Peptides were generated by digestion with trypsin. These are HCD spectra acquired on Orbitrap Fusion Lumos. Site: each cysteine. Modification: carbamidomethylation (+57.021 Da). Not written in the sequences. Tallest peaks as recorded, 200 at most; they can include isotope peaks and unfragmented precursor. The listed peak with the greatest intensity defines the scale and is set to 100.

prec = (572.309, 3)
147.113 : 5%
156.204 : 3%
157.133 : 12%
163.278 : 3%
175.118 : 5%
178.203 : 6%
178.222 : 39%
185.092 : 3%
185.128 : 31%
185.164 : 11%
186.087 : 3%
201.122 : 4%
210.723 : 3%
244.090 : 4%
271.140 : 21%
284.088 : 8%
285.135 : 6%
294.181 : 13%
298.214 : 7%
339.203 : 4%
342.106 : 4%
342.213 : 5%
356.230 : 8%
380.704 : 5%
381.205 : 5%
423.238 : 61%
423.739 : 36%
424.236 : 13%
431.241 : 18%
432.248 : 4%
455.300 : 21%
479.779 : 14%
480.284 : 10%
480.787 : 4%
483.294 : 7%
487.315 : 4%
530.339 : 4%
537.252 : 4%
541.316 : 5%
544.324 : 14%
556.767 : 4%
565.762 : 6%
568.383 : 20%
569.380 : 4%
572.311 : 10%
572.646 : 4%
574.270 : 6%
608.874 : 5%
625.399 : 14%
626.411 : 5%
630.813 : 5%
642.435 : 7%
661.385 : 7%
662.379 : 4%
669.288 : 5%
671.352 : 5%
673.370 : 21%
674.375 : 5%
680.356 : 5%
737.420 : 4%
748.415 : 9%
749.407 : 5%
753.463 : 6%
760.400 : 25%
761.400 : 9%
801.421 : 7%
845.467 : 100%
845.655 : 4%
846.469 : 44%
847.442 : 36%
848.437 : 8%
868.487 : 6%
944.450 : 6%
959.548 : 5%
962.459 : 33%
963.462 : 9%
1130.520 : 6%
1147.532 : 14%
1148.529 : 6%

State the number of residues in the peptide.
The peptide is 14 residues long.

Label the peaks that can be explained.
147.11 y_1 +K; 294.18 y_2 +F; 431.24 y_3 +H; 544.32 y_4 +I; 673.37 y_5 +E; 760.40 y_6 +S; 380.70 y_6++; 847.44 y_7 +S; 962.46 y_8 +D; 1147.53 y_10 +GQ; 574.27 y_10++; 630.81 y_11++ +I; 680.36 y_12++ +V; 801.42 y_13++ +K[+114.0429]; 356.23 b_2 +LK[+114.0429]; 455.30 b_3 +V; 568.38 b_4 +I; 625.40 b_5 +G; 753.46 b_6 +Q; 868.49 b_7 +D; 944.45 y_8-H2O; 537.25 y_9-NH3++; 1130.52 y_10-NH3; 565.76 y_10-NH3++; 671.35 y_12-H2O++; 339.20 b_2-NH3; 572.31 prec+++; 186.09 internal GQ; 285.14 internal HF; 342.21 internal K[+114.0429]V; 381.21 y_6++ isotope; 432.25 y_3 isotope; 572.65 prec+++ isotope; 674.38 y_5 isotope; 761.40 y_6 isotope; 963.46 y_8 isotope; 1148.53 y_10 isotope

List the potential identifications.
LK[+114.0429]VIGQDSSEIHFK (0.99)

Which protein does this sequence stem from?
Small ubiquitin-related modifier 1 (SUMO1, P63165), residues 24 to 37.

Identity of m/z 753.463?
The ion observed at m/z 753.463 is b_6. It represents the first 6 residues (LKVIGQ), charge 1+.

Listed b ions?
b2, b3, b4, b5, b6 and b7.